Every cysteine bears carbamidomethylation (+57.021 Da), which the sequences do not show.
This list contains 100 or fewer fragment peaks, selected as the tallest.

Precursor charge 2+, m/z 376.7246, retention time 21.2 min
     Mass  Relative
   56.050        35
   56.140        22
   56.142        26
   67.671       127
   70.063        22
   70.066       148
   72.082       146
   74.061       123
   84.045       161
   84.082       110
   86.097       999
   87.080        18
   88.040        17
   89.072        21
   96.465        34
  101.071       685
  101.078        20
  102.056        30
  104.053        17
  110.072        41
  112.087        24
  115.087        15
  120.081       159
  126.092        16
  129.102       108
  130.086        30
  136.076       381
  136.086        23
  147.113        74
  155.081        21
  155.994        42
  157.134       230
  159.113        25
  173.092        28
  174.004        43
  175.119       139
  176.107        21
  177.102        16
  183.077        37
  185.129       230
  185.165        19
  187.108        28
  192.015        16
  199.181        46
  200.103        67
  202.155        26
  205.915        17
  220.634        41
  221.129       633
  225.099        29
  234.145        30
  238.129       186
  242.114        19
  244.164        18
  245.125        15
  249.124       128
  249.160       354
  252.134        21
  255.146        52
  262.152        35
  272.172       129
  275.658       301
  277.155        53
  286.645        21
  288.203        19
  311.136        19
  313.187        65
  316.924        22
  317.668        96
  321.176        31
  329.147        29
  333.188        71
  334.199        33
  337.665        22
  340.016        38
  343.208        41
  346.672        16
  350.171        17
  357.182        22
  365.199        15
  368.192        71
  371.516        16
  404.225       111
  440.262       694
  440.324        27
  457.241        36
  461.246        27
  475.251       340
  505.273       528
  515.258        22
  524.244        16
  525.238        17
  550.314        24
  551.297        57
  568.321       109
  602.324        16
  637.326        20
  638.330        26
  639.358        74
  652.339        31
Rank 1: LAQPAPR, probability 0.99
Chemical formula: C33H57N11O9
Mass error: +0.8 ppm
Matched intensity: 41%
Protein match: UBX domain-containing protein 4 (WBGene00090282, A0A8R1Y7F1)
Protein positions: 323-329
Organism: Pristionchus pacificus
Measured neutral mass: 751.435 Da
Residues whose order the peaks leave open: none
Labelled peaks: 86.097 is imm. L/I | 440.262 is y4 | 101.071 is imm. Q | 157.134 is a2 | 185.129 is b2 | 84.045 is imm. Q-NH3 | 70.066 is imm. P | 175.119 is y1 | 272.172 is y2 | 568.321 is y5 | 639.358 is y6 | 368.192 is internal-AQPA | 313.187 is b3 | 551.297 is y5-NH3 | 255.146 is y2-NH3 | 343.208 is y3 | 220.634 is y4++ | 112.087 is imm. R-NH3

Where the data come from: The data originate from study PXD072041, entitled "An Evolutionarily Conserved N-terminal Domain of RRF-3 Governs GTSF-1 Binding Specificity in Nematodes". Organisms in this study: Caenorhabditis briggsae and Pristionchus pacificus. Sample details: material: whole animals (gravid adults); genotype: wild type; treatment: IgG control (rabbit IgG); time: adult; extract: immunoprecipitation. The proteins were cleaved with trypsin. Instrument: Q Exactive Plus, HCD.